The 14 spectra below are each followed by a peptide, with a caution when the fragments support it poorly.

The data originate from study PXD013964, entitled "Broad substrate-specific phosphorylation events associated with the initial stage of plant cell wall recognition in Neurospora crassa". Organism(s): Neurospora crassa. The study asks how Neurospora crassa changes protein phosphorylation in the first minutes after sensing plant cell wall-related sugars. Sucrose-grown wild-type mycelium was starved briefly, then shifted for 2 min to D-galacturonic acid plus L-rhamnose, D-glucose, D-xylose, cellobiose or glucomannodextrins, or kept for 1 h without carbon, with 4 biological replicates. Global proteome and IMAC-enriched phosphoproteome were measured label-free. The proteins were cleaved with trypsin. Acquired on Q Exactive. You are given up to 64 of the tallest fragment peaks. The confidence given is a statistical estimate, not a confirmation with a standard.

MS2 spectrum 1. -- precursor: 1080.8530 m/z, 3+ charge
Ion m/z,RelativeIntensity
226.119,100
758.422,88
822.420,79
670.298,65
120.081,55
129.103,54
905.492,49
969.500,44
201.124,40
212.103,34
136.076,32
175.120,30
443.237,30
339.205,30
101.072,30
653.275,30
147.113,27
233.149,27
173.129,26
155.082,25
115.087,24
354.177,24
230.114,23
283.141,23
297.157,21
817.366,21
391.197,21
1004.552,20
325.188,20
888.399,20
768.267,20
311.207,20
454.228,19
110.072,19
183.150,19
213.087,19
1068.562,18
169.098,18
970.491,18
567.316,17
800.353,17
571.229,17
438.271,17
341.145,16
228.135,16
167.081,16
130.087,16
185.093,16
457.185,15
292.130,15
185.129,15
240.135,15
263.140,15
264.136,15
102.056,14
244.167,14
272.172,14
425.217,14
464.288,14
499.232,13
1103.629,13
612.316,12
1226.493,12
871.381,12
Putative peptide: AGT(ph)NMNVFAGPQALETVQYVVFPNM(ox)GFLK at M+1
ID confidence: very likely
Peak labels:
a(2): 101.072
immonium E: 102.056
immonium F: 120.081
y(1)-H2O: 129.103
y(1)-NH3: 130.087
immonium Y: 136.076
y(1): 147.113
b(3)-H3PO4: 212.103
internal-AGP: 226.119
internal-GPQ: 283.141
internal-PQA: 297.157
internal-AGPQ: 354.177
internal-VQY: 391.197
b(5)-H3PO4: 457.185
y(4): 464.288
b(6)-H3PO4: 571.229
b(7)-H3PO4: 670.298
y(7)-CH4SO: 758.422
b(7): 768.267
b(8)-H3PO4: 817.366
y(7): 822.420
b(9)-H3PO4: 888.399
y(8)-CH4SO: 905.492
y(8): 969.500
y(9): 1068.562
y(10)-CH4SO: 1103.629

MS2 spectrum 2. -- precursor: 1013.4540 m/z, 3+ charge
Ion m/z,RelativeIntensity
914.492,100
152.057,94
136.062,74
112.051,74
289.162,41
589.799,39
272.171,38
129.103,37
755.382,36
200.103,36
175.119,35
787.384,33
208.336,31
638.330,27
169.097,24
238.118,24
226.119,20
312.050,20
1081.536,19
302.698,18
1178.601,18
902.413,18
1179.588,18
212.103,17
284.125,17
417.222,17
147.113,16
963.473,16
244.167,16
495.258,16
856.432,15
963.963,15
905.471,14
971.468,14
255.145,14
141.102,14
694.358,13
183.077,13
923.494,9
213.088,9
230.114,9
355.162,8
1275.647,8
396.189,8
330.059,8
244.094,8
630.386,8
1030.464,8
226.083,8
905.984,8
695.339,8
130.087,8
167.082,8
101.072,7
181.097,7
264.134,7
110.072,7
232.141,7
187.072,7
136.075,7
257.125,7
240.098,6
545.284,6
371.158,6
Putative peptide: TGS(ph)PAVTPGPGHNLSAAS(ph)PPPQTPGGSQGPR at M+1
ID confidence: long shot
Other possibilities: TGS(ph)PAVTPGPGHNLS(ph)AASPPPQTPGGSQGPR at M+1 - long shot; TGSPAVT(ph)PGPGHNLSAAS(ph)PPPQTPGGSQGPR at M+1 - long shot; T(ph)GSPAVTPGPGHNLSAAS(ph)PPPQTPGGSQGPR at M+1 - long shot
The peaks do not settle the modification site.
Peak labels, taking the likeliest candidate:
immonium Q: 101.072
immonium H: 110.072
y(1): 175.119
internal-GPG: 212.103
internal-SAA: 230.114
y(2)-NH3: 255.145
y(5)-NH3 2+: 264.134
y(2): 272.171
b(5)-H3PO4: 396.189
b(6)-H3PO4: 495.258
y(12) 2+: 589.799
y(13) 2+: 638.330
y(8): 755.382
y(17)-H3PO4 2+: 787.384
y(9): 856.432
y(11): 1081.536
y(12): 1178.601
y(13): 1275.647

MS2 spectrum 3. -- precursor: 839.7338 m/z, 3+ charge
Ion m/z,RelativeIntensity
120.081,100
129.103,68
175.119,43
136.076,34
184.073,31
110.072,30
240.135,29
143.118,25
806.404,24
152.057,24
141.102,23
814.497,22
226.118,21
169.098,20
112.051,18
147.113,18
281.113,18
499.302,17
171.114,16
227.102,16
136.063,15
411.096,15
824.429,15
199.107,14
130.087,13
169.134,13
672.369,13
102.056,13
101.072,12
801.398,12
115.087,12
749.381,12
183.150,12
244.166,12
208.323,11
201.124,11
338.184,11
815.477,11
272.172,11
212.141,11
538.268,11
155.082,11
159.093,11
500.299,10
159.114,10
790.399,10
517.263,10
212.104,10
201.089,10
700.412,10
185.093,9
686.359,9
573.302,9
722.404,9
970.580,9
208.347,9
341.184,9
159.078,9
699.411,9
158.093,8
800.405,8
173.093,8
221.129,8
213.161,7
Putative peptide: S(ph)VATYDKAPEMSADGVANQVVKR at M+1
ID confidence: toss-up
Peak labels:
immonium Q: 101.072
immonium E: 102.056
immonium Y: 136.076
y(1)-NH3: 158.093
b(2)-H3PO4: 169.098
y(1): 175.119
b(3)-H3PO4: 240.135
b(4)-H3PO4: 341.184
y(7): 814.497
y(9): 970.580

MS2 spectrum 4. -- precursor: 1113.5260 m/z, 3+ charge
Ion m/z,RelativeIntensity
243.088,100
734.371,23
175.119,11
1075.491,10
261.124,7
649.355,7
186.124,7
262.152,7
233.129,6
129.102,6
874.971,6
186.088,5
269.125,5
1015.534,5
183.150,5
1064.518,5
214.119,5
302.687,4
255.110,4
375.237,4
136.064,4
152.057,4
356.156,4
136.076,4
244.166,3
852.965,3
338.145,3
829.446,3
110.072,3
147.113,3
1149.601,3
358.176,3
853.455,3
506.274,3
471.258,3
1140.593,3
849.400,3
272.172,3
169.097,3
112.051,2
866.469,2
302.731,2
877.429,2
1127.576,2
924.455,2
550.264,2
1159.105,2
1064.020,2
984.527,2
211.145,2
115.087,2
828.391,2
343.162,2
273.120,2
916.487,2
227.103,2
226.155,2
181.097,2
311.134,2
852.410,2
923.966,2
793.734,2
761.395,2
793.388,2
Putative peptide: ANSTPYPLPGNPTT(ph)PLATS(ph)PNTRPLANTSAR at M+1
ID confidence: long shot
Other possibilities: ANST(ph)PYPLPGNPTTPLATS(ph)PNTRPLANTSAR at M+1 - long shot; ANSTPYPLPGNPT(ph)TPLATS(ph)PNTRPLANTSAR at M+1 - long shot
The peaks do not settle the modification site.
Peak labels, taking the likeliest candidate:
immonium Y: 136.076
y(1): 175.119
b(2): 186.088
b(3)-H2O: 255.110
b(3): 273.120
b(4)-H2O: 356.156
y(12) 2+: 649.355
y(17)-H3PO4 2+: 874.971
y(17) 2+: 923.966
b(9)-NH3: 924.455

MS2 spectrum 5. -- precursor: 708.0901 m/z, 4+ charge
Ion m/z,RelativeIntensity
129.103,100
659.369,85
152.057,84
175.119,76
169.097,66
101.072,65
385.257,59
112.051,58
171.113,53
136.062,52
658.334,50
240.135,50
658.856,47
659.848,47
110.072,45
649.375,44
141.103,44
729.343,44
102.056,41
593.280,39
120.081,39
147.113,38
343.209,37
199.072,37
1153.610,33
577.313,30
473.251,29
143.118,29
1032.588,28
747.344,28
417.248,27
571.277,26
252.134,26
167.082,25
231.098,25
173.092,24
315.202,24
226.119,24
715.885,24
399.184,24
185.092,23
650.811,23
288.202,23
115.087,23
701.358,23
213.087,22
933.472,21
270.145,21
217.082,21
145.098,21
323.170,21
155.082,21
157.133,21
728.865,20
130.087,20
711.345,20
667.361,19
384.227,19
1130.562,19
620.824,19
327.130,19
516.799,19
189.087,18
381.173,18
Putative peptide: GGPSPYARDTQSSSPTSPSFAASHLPAR
ID confidence: toss-up
Peak labels:
immonium Q: 101.072
immonium H: 110.072
immonium F: 120.081
y(1): 175.119
y(3): 343.209
y(11) 2+: 577.313
y(12) 2+: 620.824
y(11): 1153.610

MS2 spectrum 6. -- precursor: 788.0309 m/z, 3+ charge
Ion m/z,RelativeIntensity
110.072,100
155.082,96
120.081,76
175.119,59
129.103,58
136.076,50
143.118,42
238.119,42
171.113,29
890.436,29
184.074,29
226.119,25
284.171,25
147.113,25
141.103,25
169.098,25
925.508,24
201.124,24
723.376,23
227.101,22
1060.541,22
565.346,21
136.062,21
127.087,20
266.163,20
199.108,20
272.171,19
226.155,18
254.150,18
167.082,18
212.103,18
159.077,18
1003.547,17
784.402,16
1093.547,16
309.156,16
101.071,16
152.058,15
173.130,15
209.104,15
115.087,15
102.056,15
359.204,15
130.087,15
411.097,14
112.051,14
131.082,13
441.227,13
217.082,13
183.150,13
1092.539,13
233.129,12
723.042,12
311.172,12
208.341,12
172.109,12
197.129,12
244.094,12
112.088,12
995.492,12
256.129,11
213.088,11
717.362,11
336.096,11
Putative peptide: S(ph)PAFGELDAYGIGLTGSNELNR at M+1
ID confidence: long shot
Peak labels:
immonium E: 102.056
immonium R-NH3: 112.088
immonium F: 120.081
immonium Y: 136.076
b(2)-H3PO4: 167.082
y(1): 175.119
b(3)-H3PO4: 238.119
b(3): 336.096
y(8): 890.436
y(10): 1060.541

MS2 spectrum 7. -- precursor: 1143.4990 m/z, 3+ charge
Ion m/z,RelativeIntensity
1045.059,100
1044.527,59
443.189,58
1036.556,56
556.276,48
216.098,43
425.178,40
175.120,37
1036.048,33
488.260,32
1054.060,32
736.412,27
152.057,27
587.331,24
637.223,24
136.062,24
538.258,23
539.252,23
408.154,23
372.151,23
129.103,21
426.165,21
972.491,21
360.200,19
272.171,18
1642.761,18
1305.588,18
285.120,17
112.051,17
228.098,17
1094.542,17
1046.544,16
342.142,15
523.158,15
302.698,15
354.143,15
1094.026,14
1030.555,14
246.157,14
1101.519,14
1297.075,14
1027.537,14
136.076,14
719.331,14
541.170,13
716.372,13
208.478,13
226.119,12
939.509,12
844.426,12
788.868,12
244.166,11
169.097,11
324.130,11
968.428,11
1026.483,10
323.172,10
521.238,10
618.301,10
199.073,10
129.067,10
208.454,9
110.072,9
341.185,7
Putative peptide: TNS(ph)SAIYPTGSSMVNGHGNNQQEQQEVQNAR at M+2
ID confidence: likely
Other possibilities: TNSS(ph)AIYPTGSSMVNGHGNNQQEQQEVQNAR at M+2 - long shot
The peaks do not settle the modification site.
Peak labels, taking the likeliest candidate:
immonium H: 110.072
immonium Y: 136.076
y(1): 175.120
b(2)-NH3: 199.073
b(2): 216.098
y(2): 246.157
b(3)-H3PO4: 285.120
y(3): 360.200
b(4)-H3PO4: 372.151
b(5)-H3PO4: 443.189
y(4): 488.260
b(5)-H2O: 523.158
b(5): 541.170
b(6)-H3PO4: 556.276
y(5): 587.331
b(6)-NH3: 637.223
y(6): 716.372
b(7)-H3PO4: 719.331
y(7): 844.426
y(8): 972.491
y(24)-NH3 2+: 1297.075
y(24) 2+: 1305.588
y(14): 1642.761

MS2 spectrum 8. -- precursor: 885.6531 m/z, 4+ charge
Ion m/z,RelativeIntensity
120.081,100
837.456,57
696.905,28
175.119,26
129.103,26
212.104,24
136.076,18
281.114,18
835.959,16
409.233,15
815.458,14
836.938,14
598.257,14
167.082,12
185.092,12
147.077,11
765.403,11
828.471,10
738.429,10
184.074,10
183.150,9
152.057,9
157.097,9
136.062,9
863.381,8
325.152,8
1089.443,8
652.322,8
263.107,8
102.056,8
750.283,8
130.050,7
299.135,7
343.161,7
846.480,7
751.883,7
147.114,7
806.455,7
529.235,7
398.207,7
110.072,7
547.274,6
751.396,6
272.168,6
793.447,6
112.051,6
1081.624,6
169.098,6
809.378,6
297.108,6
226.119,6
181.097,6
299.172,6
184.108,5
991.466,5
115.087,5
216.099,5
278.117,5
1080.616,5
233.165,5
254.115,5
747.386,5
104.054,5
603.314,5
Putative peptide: ERQDS(ph)PIGGSPNPSSALFPSNAGNTILSSS(ph)PHR at M+2
ID confidence: long shot
Other possibilities: ERQDSPIGGS(ph)PNPSSALFPSNAGNTILSSS(ph)PHR at M+2 - long shot; ERQDS(ph)PIGGSPNPSSALFPSNAGNTILSS(ph)SPHR at M+2 - long shot; ERQDS(ph)PIGGSPNPSSALFPSNAGNTILS(ph)SSPHR at M+2 - long shot
The peaks do not settle the modification site.
Peak labels, taking the likeliest candidate:
a(1): 102.056
immonium H: 110.072
immonium F: 120.081
y(1): 175.119
internal-SPN: 299.135
internal-PSSA: 343.161
y(3): 409.233
b(4): 529.235
b(5)-H3PO4: 598.257
internal-PSSALF: 603.314
y(6)-H3PO4: 652.322
y(6): 750.283
y(7)-H3PO4: 765.403
y(15) 2+: 809.378
y(7): 863.381
b(10)-H2O: 1089.443

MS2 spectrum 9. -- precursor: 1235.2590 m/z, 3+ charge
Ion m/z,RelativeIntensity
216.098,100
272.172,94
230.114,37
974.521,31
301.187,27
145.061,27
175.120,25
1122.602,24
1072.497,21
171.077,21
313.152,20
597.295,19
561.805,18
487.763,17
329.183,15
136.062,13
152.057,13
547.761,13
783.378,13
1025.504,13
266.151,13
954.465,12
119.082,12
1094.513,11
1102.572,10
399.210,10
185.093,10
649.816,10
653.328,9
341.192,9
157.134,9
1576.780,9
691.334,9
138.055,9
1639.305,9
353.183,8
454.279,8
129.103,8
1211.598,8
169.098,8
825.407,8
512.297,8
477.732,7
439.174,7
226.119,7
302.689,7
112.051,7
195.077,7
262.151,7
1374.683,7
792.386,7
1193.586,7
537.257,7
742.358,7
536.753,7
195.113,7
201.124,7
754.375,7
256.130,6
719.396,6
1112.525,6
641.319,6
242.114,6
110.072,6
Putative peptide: SGAIPPASTAQTAEASVSTTTVTTGSQGAPGTHQLS(ph)PR at M+1
ID confidence: very likely
Peak labels:
immonium H: 110.072
b(2): 145.061
internal-PA: 169.098
y(1): 175.120
internal-PP: 195.113
internal-TV: 201.124
b(3): 216.098
internal-GAP: 226.119
internal-QT: 230.114
internal-PAS: 256.130
internal-PPA: 266.151
y(2): 272.172
a(4): 301.187
b(4): 329.183
y(3)-H3PO4: 341.192
internal-PPAS: 353.183
y(3): 439.174
y(4)-H3PO4: 454.279
y(9)-H3PO4 2+: 487.763
y(9) 2+: 536.753
y(9) 2+ iso1: 537.257
y(6)-H3PO4: 719.396
y(9)-H3PO4: 974.521
y(9): 1072.497
y(11)-H3PO4: 1102.572
y(14)-H3PO4: 1374.683
y(16)-H3PO4: 1576.780

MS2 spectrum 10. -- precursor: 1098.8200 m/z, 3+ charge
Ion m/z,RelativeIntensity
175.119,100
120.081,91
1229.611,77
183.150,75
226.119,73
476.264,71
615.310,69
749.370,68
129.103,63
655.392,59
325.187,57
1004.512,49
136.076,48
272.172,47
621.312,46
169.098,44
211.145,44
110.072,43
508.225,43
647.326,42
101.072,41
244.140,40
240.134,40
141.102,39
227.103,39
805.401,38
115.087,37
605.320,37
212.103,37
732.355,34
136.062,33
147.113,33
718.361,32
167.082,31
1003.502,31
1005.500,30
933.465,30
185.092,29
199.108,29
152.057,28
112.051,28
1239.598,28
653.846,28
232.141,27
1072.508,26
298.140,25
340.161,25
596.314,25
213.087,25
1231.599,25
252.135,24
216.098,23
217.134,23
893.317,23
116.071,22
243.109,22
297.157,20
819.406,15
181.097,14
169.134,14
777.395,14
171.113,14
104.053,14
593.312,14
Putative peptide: NQQHIQPDEGYSEDPLNPQANSSC(cam)LKS(ph)R at M+2
ID confidence: likely
Other possibilities: NQQHIQPDEGYSEDPLNPQANSS(ph)C(cam)LKSR at M+2 - long shot; NQQHIQPDEGYSEDPLNPQANS(ph)SC(cam)LKSR at M+2 - long shot
The peaks do not settle the modification site.
Peak labels, taking the likeliest candidate:
immonium Q: 101.072
immonium H: 110.072
immonium Y: 136.076
y(1): 175.119
b(2): 243.109
y(2)-H3PO4: 244.140
internal-PQA: 297.157
internal-PLN: 325.187
internal-NPQ: 340.161
internal-HIQP: 476.264
b(4): 508.225
a(5): 593.312
y(11)-H3PO4 2+: 615.310
b(5): 621.312
b(6): 749.370
y(14)-H3PO4 2+: 777.395
y(8)-H3PO4: 933.465
y(11)-H3PO4: 1229.611

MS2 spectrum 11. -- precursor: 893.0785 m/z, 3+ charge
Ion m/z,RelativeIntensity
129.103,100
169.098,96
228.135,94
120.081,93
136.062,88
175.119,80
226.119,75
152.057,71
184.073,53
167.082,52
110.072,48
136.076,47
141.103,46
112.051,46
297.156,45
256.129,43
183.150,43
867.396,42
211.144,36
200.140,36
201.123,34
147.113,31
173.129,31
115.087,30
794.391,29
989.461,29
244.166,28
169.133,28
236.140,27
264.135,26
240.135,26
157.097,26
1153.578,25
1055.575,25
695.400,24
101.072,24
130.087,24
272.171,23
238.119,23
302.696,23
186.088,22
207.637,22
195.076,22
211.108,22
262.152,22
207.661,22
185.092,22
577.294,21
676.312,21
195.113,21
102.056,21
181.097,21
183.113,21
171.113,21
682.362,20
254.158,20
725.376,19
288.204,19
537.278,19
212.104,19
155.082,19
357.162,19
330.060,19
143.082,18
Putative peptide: LSAHQS(ph)N(deam)GAPSPPPTPAC(cam)SGHQLGVK at M+1
ID confidence: toss-up
Other possibilities: LSAHQSNGAPS(ph)PPPTPAC(cam)SGHQLGVK at M+2 - long shot
Peak labels, taking the likeliest candidate:
immonium Q: 101.072
immonium H: 110.072
y(1)-H2O: 129.103
y(1)-NH3: 130.087
y(1): 147.113
a(2): 173.129
b(2)-H2O: 183.113
b(2): 201.123
a(3): 244.166
b(5): 537.278
y(11) 2+: 577.294
y(11): 1153.578

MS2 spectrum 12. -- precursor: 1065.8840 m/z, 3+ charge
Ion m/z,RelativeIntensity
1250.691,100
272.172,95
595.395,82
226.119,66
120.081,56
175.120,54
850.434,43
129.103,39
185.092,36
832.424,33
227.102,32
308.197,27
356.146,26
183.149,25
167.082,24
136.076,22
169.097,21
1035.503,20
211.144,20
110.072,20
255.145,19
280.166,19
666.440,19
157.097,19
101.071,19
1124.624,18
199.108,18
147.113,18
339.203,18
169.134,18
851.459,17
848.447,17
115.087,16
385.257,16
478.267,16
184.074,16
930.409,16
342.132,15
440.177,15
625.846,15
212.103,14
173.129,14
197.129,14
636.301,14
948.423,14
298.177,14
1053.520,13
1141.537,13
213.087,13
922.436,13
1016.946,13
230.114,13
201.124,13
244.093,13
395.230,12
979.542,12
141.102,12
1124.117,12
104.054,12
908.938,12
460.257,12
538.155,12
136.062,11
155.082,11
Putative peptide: GPSES(ph)PVTLPPISTITSSLPSSQNAAPLLPR at M+1
ID confidence: likely
Other possibilities: GPS(ph)ESPVTLPPISTITSSLPSSQNAAPLLPR at M+1 - long shot
The peaks do not settle the modification site.
Peak labels, taking the likeliest candidate:
immonium Q: 101.071
b(2): 155.082
y(1): 175.120
y(2)-NH3: 255.145
y(2): 272.172
internal-PVT-H2O: 280.166
internal-PVT: 298.177
internal-LPP: 308.197
y(3): 385.257
internal-PPIS: 395.230
b(5)-H3PO4: 440.177
b(5): 538.155
y(5): 595.395
y(12) 2+: 625.846
b(7)-H3PO4: 636.301
y(6): 666.440
b(9)-H3PO4: 850.434
b(9)-H2O: 930.409
b(9): 948.423
y(22) 2+: 1124.117
y(22) 2+ iso1: 1124.624
y(12): 1250.691

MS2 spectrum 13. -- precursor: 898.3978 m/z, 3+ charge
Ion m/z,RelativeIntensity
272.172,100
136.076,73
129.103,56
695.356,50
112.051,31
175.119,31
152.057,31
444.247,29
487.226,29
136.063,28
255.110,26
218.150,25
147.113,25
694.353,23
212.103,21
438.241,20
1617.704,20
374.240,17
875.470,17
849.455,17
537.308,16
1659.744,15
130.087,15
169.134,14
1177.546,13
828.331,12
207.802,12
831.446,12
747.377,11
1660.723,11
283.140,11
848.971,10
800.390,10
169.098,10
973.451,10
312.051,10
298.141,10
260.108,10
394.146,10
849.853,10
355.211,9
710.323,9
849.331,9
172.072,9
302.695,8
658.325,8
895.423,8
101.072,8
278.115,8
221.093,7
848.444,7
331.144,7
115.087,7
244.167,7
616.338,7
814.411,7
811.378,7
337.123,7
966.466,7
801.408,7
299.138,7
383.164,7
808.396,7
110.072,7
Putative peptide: M(ox)QASTPPPAYSSVT(ph)PNASSNYPAEK at M+2
ID confidence: long shot
Other possibilities: M(ox)QAST(ph)PPPAYSSVTPNASSNYPAEK at M+2 - long shot; M(ox)QASTPPPAY(ph)SSVTPNASSNYPAEK at M+2 - long shot; M(ox)QAS(ph)TPPPAYSSVTPNASSNYPAEK at M+2 - long shot
The peaks do not settle the modification site.
Peak labels, taking the likeliest candidate:
immonium Q: 101.072
y(1)-H2O: 129.103
y(1)-NH3: 130.087
immonium Y: 136.076
y(1): 147.113
b(2)-CH4SO: 212.103
b(3)-CH4SO: 283.140
y(4): 444.247
y(7): 808.396
y(8): 895.423
y(9): 966.466
y(11): 1177.546

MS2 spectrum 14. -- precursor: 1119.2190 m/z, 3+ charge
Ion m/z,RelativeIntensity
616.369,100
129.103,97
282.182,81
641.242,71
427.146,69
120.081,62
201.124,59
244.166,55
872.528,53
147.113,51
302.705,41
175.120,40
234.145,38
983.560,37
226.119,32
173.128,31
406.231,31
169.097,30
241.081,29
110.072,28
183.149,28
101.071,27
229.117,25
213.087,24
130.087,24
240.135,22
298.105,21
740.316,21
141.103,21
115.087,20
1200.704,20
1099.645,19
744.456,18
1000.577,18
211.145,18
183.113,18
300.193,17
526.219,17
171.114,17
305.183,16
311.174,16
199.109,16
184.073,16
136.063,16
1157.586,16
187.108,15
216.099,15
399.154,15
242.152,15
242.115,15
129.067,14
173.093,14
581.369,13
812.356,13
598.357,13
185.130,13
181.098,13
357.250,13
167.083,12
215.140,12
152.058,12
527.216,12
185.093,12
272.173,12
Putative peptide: LSVVS(ph)LSDDDRLMDELQSATVQGAKPITASK at M+1
ID confidence: toss-up
Other possibilities: LSVVSLS(ph)DDDRLMDELQSATVQGAKPITASK at M+1 - long shot; LSVVSLSDDDRLMDELQS(ph)ATVQGAKPITASK at M+1 - long shot
The peaks do not settle the modification site.
Peak labels, taking the likeliest candidate:
immonium Q: 101.071
y(1)-H2O: 129.103
y(1)-NH3: 130.087
y(1): 147.113
a(2): 173.128
b(2)-H2O: 183.113
b(2): 201.124
y(2): 234.145
b(3)-H2O: 282.182
b(3): 300.193
y(3): 305.183
y(4): 406.231
b(6)-H3PO4: 581.369
y(6)-H2O: 598.357
y(6): 616.369
y(7): 744.456
y(9): 872.528
y(10)-NH3: 983.560
y(10): 1000.577
y(11): 1099.645
y(12): 1200.704